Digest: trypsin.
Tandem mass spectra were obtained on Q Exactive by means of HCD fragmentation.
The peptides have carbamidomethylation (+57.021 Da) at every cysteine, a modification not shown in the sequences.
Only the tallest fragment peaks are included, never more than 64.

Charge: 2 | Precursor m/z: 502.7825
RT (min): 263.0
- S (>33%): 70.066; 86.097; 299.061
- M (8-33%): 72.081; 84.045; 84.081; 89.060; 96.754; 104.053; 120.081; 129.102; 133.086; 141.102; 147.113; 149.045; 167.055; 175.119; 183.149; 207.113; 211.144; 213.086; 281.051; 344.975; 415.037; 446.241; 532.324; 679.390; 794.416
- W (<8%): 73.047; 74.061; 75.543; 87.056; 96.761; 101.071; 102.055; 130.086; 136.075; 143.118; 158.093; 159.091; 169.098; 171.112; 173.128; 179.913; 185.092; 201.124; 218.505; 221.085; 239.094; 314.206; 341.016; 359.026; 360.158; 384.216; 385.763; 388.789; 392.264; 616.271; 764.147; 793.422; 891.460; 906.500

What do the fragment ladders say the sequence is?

Taking the precursor at m/z 502.7825 with its charge of 2+, we get a neutral mass of 1003.550 Da.

y ions in order from the C-terminus, measured from water plus a proton (19.018):
y1 175.119: +156.101 = R
y? 532.324: +357.205 = a gap (residues unknown)
y? 679.390: +147.066 = F
y? 794.416: +115.026 = D
y? 891.460: +97.044 = P
Going from the last y ion to the whole peptide (MH+): 113.10 = L/I

That gives LPDF[357.205 Da]R; these steps do not settle the rest. I and L are not distinguished.

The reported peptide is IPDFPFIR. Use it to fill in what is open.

PFI accounts for the 357.205 gap (calc. 357.205).
Peptide mass: 1003.549 Da (calculated).

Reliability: firm
Ions assigned: 70.066 (immonium P); 86.097 (immonium L/I); 120.081 (immonium F); 158.093 (y1-NH3); 175.119 (y1); 183.149 (a2); 185.092 (internal PD-CO); 211.144 (b2); 213.086 (internal PD); 360.158 (internal PDF); 446.241 (y7(2+)); 532.324 (y4); 679.390 (y5); 794.416 (y6); 891.460 (y7)